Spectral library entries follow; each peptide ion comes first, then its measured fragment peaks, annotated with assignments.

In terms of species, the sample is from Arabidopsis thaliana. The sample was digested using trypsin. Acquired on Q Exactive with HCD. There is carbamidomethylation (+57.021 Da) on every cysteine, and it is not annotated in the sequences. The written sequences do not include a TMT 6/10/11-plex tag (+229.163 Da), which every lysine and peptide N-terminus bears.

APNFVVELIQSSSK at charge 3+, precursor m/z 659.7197
120.081 8 imm(F)
199.180 5
215.139 3
216.097 4 int(QS)
229.118 23 int(VE)
230.170 17 intact tag
242.150 6 int(IQ)
243.131 3
301.207 9 b1+
328.186 3 int(VVE)
330.189 18
342.202 3 int(VEL)
374.214 8 y5-H2O++
376.275 32 y1+
379.723 71
429.257 48
463.307 41 y2+
493.778 16
512.302 24 b3+
550.339 60 y3+
601.350 4 y9-H2O++
619.360 6 y4-H2O+
631.377 8
637.371 97 y4+
730.437 9
747.419 14 y5-H2O+
748.407 30 y5-NH3+
757.440 4
758.439 100 b5+
765.430 77 y5+
843.481 4
857.508 30 b6+
860.505 4 y6-H2O+
878.514 25 y6+
958.556 6 a7+
986.550 84 b7+
991.596 5 y7+
1099.634 30 b8+
1120.645 4 y8+
1212.717 5 b9+
Confidence: very high, 99%

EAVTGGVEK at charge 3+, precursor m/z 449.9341
110.071 6
159.075 4 int(TG)
159.090 3
175.119 5
183.149 8
211.144 4
216.098 5 int(TGG)
227.634 4
230.170 24 intact tag
244.157 10 y2-H2O++
248.180 14
306.681 20
331.218 4 a1+
335.191 9
345.196 5
359.212 20 b1+
376.275 58 y1+
392.741 9
402.253 8 a2+
430.249 66 b2+
475.340 4
482.256 4
487.307 20 y2-H2O+
501.323 10 a3+
504.318 4
505.317 100 y2+
529.318 45 b3+
586.347 3
604.385 8 y3+
612.352 6 b4-H2O+
630.364 15 b4+
661.408 6 y4+
669.370 4 b5-H2O+
687.390 23 b5+
716.411 10 a6+
718.427 10 y5+
726.402 4 b6-H2O+
743.403 4
744.409 68 b6+
815.474 3
Confidence: very high, 99%